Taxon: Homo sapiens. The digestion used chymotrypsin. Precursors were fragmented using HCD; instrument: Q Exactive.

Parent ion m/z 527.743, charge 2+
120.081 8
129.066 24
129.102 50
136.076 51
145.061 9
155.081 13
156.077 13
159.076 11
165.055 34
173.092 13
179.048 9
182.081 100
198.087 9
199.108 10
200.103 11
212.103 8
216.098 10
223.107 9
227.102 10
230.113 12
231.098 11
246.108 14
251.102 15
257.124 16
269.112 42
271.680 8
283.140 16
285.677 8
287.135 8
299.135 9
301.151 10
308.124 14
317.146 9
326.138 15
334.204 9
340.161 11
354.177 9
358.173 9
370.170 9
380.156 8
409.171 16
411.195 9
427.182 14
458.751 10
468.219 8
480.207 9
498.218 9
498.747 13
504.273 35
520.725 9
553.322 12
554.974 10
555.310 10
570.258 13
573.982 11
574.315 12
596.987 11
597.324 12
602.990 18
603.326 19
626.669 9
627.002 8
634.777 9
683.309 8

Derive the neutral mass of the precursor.
(m/z − 1.00728) × 2 = 1053.471 Da.

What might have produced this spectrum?
#1 GAQSAAAATGSY - firm

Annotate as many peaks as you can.
182.08 → y1 +Y
269.11 → y2 +S
326.14 → y3 +G
427.18 → y4 +T
498.22 → y5 +A
129.07 → b2 +GA
257.12 → b3 +Q
251.10 → y2-18
308.12 → y3-18
409.17 → y4-18
480.21 → y5-18
468.22 → b6-18
212.10 → internal-SAA-18
230.11 → internal-SAA
246.11 → internal-TGS
287.14 → internal-AQS
301.15 → internal-SAAA
317.15 → internal-ATGS
358.17 → internal-AQSA
136.08 → immonium Y

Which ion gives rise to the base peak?
m/z: 182.081 | Ion: y1 | Description: the last residue (Y), charge 1+

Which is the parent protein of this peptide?
RNA-binding protein 14 (RBM14, Q96PK6), residues 487 to 498.

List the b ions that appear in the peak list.
b2 and b3.